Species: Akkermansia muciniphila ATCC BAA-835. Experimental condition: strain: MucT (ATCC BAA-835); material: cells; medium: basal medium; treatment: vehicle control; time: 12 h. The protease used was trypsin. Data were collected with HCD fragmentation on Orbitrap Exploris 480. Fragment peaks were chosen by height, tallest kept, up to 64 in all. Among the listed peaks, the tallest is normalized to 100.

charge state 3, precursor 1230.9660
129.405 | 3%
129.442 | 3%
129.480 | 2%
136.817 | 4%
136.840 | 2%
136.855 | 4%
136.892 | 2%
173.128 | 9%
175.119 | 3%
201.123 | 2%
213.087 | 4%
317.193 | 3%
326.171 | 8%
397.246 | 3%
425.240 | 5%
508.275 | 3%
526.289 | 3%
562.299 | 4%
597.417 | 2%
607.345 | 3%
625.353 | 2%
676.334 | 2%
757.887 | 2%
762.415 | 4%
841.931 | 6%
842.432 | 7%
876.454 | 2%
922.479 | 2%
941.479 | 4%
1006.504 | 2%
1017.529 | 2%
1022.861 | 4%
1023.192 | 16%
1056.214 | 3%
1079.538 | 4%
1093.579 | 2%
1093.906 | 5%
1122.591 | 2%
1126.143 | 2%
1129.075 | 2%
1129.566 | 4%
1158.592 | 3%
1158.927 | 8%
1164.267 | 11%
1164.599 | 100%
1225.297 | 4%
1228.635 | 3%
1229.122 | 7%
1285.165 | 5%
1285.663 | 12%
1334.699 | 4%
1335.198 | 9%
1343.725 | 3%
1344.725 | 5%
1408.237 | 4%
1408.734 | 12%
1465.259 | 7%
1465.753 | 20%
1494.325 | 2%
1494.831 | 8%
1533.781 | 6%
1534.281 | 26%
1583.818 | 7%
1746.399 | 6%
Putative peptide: SIPDLVHNFVLQAVFEAQPAPAEEMERLLEAAR
Conf.: 99%
Precursor error: -3.1 ppm
Backbone bonds with an ion: 16 of 32
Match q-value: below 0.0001
Source protein: Multifunctional fusion protein (murB, B2UPW2)
Protein's organism: Akkermansia muciniphila
Order taken from the database: S1-I2, P3-L5, F15-E16, A17-Q18, P19-A20, P21-E30
Peak annotations: 173.128 [a2], 175.119 [y1], 201.123 [b2], 213.087 [int PD], 317.193 [y3], 326.171 [int IPD], 425.240 [int PDLV], 508.275 [b5-18], 526.289 [b5], 562.299 [int PDLVH], 607.345 [b6-18], 625.353 [b6], 757.887 [y13^2], 762.415 [b7], 841.931 [y15^2], 842.432 [y15^2 13C], 876.454 [b8], 941.479 [y17^2], 1006.504 [b9-17], 1079.538 [y19^2], 1122.591 [b10], 1129.075 [y20^2], 1164.267 [y31^3], 1164.599 [y21^2], 1225.297 [precursor-17^3], 1228.635 [y22^2], 1229.122 [b23-17^2], 1285.165 [y23^2], 1285.663 [y23^2 13C], 1334.699 [y24^2], 1335.198 [y24^2 13C], 1408.237 [y25^2], 1408.734 [y25^2 13C], 1465.259 [y26^2], 1465.753 [y26^2 13C], 1533.781 [y27^2]